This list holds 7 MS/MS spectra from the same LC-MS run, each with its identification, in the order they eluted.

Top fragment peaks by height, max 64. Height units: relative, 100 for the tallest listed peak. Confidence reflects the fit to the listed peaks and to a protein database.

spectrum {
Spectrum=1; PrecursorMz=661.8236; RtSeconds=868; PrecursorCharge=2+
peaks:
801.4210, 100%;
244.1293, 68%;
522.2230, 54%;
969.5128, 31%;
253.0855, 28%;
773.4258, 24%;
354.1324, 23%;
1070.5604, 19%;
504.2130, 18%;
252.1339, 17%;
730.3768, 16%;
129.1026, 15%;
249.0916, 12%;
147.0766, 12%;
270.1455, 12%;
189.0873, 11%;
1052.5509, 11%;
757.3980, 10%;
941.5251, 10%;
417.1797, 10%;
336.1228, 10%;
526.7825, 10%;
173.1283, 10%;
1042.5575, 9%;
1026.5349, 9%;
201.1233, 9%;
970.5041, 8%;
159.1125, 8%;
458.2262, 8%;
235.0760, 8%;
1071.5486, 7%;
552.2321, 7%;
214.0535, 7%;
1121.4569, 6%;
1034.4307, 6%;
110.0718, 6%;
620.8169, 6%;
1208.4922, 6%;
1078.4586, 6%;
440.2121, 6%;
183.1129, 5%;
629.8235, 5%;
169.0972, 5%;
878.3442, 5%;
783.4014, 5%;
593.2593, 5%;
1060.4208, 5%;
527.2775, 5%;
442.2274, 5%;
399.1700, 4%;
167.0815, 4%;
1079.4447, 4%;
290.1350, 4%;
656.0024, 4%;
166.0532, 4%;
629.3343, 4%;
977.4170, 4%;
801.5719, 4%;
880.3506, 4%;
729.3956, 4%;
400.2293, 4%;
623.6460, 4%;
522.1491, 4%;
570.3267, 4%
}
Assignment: SVGRQTTAPATM[+15.9949]S - 99%
Chemical formula: C52H91N17O21S
Taxon: Homo sapiens
Cleavage: one end was not made by the enzyme
Residues whose order the peaks leave open: S1-G3, Q5-T6, P9-A10, M12-S13
Fragment annotation:
159.1125,a_2
169.0972,b_2-H2O
189.0873,y_2-CH4SO
235.0760,y_2-H2O
244.1293,b_3
249.0916,int TM[+15.9949]
252.1339,int TAP-H2O
253.0855,y_2
270.1455,int TAP
290.1350,y_3-CH4SO
336.1228,y_3-H2O
354.1324,y_3
400.2293,b_4
417.1797,int PATM[+15.9949]
458.2262,y_5-CH4SO
504.2130,y_5-H2O
522.2230,y_5
526.7825,b_11-H2O²⁺
593.2593,y_6
629.3343,b_6
629.8235,prec-CH4SO²⁺
730.3768,b_7
773.4258,a_8
801.4210,b_8
969.5128,b_10
1042.5575,a_11
1052.5509,b_11-H2O
1070.5604,b_11

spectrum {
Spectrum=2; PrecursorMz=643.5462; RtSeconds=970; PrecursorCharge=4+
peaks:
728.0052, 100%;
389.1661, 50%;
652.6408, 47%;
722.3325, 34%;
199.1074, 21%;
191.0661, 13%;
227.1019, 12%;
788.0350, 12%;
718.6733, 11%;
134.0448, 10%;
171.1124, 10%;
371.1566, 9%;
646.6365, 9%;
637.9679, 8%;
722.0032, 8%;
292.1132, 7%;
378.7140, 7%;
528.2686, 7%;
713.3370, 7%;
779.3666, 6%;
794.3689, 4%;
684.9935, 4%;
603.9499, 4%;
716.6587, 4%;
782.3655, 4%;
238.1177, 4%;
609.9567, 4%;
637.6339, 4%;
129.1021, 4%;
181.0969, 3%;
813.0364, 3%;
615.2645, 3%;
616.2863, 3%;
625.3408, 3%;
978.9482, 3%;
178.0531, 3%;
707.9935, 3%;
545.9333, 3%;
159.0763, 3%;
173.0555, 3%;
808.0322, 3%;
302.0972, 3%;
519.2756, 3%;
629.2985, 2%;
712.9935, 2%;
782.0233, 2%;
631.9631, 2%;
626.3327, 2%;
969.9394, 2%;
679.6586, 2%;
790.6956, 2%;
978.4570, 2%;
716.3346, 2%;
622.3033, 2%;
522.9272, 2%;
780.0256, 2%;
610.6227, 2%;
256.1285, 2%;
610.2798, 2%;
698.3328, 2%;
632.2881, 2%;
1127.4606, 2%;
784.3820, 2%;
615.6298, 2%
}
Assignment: RRRSAEPSDREPEC[+57.0215]TQPEPTGD selected as M+1 - 90%
Chemical formula: C101H164N36O41S
Taxon: Homo sapiens
Residues whose order the peaks leave open: R1-E6, P7-D9, R10-E13, C14-T15
Fragment annotation:
134.0448,y_1
159.0763,int SA
171.1124,int PT-CO
173.0555,y_2-H2O
181.0969,int PT-H2O
191.0661,y_2
199.1074,int PT
227.1019,int EP
238.1177,int PTG-H2O
256.1285,int PTG
292.1132,y_3
371.1566,y_4-H2O
378.7140,b_6²⁺
389.1661,y_4
522.9272,b_13³⁺
528.2686,b_9²⁺
609.9567,b_15³⁺
615.2645,y_6
652.6408,b_16³⁺
684.9935,b_17³⁺
728.0052,b_18³⁺
969.9394,b_16-NH3²⁺
978.4570,b_16²⁺

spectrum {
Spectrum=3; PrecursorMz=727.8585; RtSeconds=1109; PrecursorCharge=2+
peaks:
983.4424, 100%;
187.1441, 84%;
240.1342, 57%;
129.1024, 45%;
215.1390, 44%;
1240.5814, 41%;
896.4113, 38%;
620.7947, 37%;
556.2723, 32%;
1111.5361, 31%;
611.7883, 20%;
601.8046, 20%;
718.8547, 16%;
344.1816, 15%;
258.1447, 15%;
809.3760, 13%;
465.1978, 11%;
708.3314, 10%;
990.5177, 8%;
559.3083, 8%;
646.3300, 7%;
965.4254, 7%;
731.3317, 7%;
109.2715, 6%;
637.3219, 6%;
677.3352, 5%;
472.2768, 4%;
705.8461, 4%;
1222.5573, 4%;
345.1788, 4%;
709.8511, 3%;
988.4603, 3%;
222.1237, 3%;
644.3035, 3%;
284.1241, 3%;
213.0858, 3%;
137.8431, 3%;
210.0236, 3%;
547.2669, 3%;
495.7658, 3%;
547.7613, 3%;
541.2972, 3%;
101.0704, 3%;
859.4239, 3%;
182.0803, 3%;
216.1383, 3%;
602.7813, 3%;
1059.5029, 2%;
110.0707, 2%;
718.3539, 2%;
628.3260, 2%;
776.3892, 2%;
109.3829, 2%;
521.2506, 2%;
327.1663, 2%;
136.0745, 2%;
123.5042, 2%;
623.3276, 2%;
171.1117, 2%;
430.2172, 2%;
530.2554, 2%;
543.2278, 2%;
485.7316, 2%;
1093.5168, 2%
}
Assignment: TIEKSSTSRPDAY - 99%
Chemical formula: C61H99N17O24
Taxon: Homo sapiens
Cleavage: one end was not made by the enzyme
Residues whose order the peaks leave open: S8-R9, P10-D11
Fragment annotation:
136.0745,imm. Y
182.0803,y_1
187.1441,a_2
213.0858,int PD
215.1390,b_2
240.1342,int EK-H2O
258.1447,int EK
284.1241,int PDA
327.1663,int EKS-H2O
344.1816,b_3
345.1788,int EKS
465.1978,y_4
472.2768,b_4
495.7658,b_9²⁺
541.2972,b_5-H2O
547.2669,y_10-H2O²⁺
547.7613,y_10-NH3²⁺
556.2723,y_10²⁺
559.3083,b_5
601.8046,b_11²⁺
611.7883,y_11-H2O²⁺
620.7947,y_11²⁺
628.3260,b_6-H2O
637.3219,b_12²⁺
677.3352,y_12²⁺
708.3314,y_6
718.8547,prec-H2O²⁺
809.3760,y_7
896.4113,y_8
965.4254,y_9-H2O
983.4424,y_9
990.5177,b_9
1093.5168,y_10-H2O
1111.5361,y_10
1240.5814,y_11

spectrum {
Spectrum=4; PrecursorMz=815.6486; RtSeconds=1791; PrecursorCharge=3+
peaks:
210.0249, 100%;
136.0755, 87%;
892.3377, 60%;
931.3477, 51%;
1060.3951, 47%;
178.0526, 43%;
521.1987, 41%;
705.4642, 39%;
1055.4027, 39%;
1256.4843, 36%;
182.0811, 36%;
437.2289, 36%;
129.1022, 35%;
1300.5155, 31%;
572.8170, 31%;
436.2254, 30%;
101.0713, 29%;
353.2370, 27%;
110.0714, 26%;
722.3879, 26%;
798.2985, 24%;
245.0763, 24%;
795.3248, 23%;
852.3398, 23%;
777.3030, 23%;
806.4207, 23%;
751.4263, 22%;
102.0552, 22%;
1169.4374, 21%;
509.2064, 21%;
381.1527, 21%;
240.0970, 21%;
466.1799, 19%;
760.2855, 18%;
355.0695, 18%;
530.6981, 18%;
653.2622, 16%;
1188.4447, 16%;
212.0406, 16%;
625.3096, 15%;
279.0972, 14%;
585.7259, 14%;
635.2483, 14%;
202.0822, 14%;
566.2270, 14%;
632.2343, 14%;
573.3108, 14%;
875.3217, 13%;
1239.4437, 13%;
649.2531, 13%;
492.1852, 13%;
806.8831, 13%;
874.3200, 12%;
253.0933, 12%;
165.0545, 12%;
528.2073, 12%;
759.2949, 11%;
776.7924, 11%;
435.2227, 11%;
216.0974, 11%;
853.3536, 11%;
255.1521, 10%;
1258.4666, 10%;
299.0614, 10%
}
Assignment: DQHQGSYDEQSNYDQQHDSY selected as M+1 - 99%
Chemical formula: C100H134N30O43
Taxon: Homo sapiens
Residues whose order the peaks leave open: D1-H3, Y7-D8, H17-S19
Fragment annotation:
101.0713,imm. Q
102.0552,imm. E
110.0714,imm. H
136.0755,imm. Y
182.0811,y_1
202.0822,int SN
216.0974,a_2
245.0763,int DE
253.0933,int HD
279.0972,int YD
381.1527,b_3
466.1799,b_8²⁺
492.1852,b_4-NH3
509.2064,b_4
521.1987,y_4
528.2073,y_8²⁺
530.6981,b_9²⁺
566.2270,b_5
585.7259,b_10-H2O²⁺
632.2343,y_5-NH3
635.2483,b_6-H2O
649.2531,y_5
653.2622,b_6
759.2949,y_6-H2O
760.2855,y_6-NH3
776.7924,b_13²⁺
777.3030,y_6
798.2985,b_7-H2O
874.3200,y_7-H2O
875.3217,y_7-NH3
892.3377,y_7
931.3477,b_8
1055.4027,y_8
1060.3951,b_9
1169.4374,y_9
1188.4447,b_10
1239.4437,y_10-NH3
1256.4843,y_10
1258.4666,b_11-NH3

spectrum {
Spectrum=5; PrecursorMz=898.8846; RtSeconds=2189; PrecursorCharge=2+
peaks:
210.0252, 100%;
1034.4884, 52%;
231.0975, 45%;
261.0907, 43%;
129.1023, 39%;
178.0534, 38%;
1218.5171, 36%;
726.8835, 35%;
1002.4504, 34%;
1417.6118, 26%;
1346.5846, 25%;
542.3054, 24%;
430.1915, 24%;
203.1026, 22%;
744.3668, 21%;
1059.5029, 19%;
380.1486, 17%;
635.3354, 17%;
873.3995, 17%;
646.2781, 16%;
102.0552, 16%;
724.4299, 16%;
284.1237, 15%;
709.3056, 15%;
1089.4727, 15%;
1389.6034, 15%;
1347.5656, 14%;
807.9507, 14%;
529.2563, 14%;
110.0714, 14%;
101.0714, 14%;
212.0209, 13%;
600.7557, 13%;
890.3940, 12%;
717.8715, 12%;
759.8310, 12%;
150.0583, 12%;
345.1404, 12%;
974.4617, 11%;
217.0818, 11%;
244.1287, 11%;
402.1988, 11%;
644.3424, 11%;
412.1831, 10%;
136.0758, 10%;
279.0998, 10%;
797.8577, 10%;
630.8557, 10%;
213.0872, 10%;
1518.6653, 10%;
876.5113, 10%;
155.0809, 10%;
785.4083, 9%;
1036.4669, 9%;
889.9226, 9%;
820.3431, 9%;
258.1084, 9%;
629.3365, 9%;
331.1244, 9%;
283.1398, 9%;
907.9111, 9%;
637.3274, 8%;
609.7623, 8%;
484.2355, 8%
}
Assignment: GRTNISDEESEQATEM - 99%
Chemical formula: C69H113N21O33S
Taxon: Homo sapiens
Cleavage: one end was not made by the enzyme
Residues whose order the peaks leave open: G1-I5
Fragment annotation:
101.0714,imm. Q
102.0552,imm. E
150.0583,y_1
261.0907,y_2-H2O
279.0998,y_2
345.1404,int SEQ
380.1486,y_3
430.1915,int NISD
542.3054,b_5
600.7557,b_11-H2O²⁺
609.7623,b_11²⁺
629.3365,b_6
709.3056,b_13²⁺
744.3668,b_7
759.8310,b_14²⁺
873.3995,b_8
1002.4504,b_9
1089.4727,b_10
1218.5171,b_11
1346.5846,b_12
1417.6118,b_13
1518.6653,b_14

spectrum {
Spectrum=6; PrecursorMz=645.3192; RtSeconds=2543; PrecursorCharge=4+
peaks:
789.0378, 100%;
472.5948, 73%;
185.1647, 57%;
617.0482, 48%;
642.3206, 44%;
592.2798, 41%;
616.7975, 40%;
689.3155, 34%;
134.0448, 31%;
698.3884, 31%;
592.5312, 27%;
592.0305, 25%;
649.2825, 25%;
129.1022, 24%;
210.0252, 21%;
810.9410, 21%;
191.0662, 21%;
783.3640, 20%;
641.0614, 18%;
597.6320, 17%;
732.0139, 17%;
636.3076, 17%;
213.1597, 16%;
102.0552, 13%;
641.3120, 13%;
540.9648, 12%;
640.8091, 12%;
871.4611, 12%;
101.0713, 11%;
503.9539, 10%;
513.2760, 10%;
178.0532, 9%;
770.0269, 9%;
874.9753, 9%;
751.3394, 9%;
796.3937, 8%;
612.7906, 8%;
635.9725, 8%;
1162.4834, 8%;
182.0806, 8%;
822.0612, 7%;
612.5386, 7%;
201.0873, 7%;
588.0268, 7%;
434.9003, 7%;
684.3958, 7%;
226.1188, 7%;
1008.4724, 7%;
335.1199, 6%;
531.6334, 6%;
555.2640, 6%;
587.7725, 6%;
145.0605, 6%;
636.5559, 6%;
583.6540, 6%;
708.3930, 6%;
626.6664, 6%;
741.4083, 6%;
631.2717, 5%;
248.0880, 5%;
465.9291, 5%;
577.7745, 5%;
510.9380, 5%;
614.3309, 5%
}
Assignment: LVGNKC[+57.0215]DMEDERVVSSERGRQL selected as M+1 - 90%
Chemical formula: C103H177N35O38S2
Taxon: Homo sapiens
Residues whose order the peaks leave open: M8-E9, E11-L22
Fragment annotation:
101.0713,imm. Q
102.0552,imm. E
185.1647,a_2
213.1597,b_2
472.5948,y_12³⁺
510.9380,y_13³⁺
577.7745,y_19⁴⁺
592.0305,y_20⁴⁺
592.2798,y_20⁴⁺ isotope
592.5312,y_20⁴⁺ 2nd isotope
597.6320,y_15³⁺
616.7975,y_21⁴⁺
617.0482,y_21⁴⁺ isotope
635.9725,y_16³⁺
636.3076,y_16³⁺ isotope
640.8091,prec-NH3⁴⁺
641.0614,prec-NH3⁴⁺ isotope
641.3120,prec-NH3⁴⁺ 2nd isotope
689.3155,y_17³⁺
708.3930,y_12²⁺
732.0139,y_18³⁺
741.4083,y_6-NH3
770.0269,y_19³⁺
789.0378,y_20³⁺
822.0612,y_21³⁺
1162.4834,b_10

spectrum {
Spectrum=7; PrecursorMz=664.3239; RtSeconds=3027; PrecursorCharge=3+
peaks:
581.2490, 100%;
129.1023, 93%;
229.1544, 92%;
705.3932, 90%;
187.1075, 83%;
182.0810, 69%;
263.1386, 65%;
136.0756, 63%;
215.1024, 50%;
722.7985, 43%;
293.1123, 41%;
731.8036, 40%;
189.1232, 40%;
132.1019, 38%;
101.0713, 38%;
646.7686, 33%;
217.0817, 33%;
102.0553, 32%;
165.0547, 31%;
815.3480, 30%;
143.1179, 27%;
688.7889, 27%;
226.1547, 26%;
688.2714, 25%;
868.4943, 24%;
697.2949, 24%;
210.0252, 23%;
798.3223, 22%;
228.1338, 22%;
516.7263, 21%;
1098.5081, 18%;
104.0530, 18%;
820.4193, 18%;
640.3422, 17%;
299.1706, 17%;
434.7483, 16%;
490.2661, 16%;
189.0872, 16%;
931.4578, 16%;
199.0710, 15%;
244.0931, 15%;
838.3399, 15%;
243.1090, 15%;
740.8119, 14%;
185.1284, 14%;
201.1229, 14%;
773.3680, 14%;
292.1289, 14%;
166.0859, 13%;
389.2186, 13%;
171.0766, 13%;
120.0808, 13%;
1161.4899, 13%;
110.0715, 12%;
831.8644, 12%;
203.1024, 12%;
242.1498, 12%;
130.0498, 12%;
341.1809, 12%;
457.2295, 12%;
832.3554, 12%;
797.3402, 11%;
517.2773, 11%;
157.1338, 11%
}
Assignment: LANQDSGEVQQDPKYQGL selected as M+1 - 90%
Chemical formula: C84H132N24O32
Taxon: Homo sapiens
Residues whose order the peaks leave open: L1-A2, Q4-E8, V9-Q11, P13-Q16
Fragment annotation:
101.0713,imm. Q
102.0553,imm. E
132.1019,y_1
136.0756,imm. Y
157.1338,a_2
185.1284,b_2
189.1232,y_2
299.1706,b_3
341.1809,int DPK
389.2186,int PKY
517.2773,int PKYQ
705.3932,y_6
773.3680,y_14-H2O²⁺
797.3402,b_8-H2O
798.3223,b_8-NH3
815.3480,b_8
820.4193,y_7
931.4578,y_8-NH3

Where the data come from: Organism: Homo sapiens. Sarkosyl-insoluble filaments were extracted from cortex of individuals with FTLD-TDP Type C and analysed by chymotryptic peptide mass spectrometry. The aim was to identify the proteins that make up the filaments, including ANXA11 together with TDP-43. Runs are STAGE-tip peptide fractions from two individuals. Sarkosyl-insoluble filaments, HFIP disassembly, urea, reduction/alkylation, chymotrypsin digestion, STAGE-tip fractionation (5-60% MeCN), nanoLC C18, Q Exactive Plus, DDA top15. Sample conditions: material: prefrontal cortex, sarkosyl-insoluble filament extract; clinical group: FTLD-TDP type C; extract: sarkosyl-insoluble, chymotrypsin digest; fraction: 1. Cleaved with chymotrypsin. Fragmentation by HCD; spectra measured on Q Exactive Plus.